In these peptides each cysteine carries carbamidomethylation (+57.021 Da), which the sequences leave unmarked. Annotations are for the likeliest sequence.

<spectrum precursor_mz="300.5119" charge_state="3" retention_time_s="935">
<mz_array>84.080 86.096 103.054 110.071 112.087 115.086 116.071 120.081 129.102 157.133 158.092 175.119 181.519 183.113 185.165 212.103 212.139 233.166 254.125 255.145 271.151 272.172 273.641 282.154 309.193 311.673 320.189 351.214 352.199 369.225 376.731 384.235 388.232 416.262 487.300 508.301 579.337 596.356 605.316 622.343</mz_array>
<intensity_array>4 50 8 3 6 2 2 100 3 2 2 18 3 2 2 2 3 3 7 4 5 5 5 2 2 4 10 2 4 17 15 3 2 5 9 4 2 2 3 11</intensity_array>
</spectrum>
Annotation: 86.096 -> imm L/I | 112.087 -> imm R-NH3 | 120.081 -> imm F | 158.092 -> y1-NH3 | 175.119 -> y1 | 233.166 -> a2 | 255.145 -> y2-NH3 | 271.151 -> internal-NR | 272.172 -> y2 | 311.673 -> y5-NH3 2+ | 320.189 -> y5 2+ | 351.214 -> y3-H2O | 352.199 -> y3-NH3 | 369.225 -> y3 | 376.731 -> y6 2+ | 384.235 -> internal-LNR | 508.301 -> y4-NH3 | 622.343 -> y5-NH3
Possible peptides:
- FLNRPPR | 99%
Theoretical neutral mass: 898.5137 Da
Precursor error: +0.2 ppm
Neutral mass: 898.514 Da
Stretches of unproven order: N3-R4

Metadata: Source species: Toxoplasma gondii ME49. Experimental condition: strain: ME49; extract: in-gel tryptic digest. Cleaved with trypsin. Measured on Orbitrap Eclipse.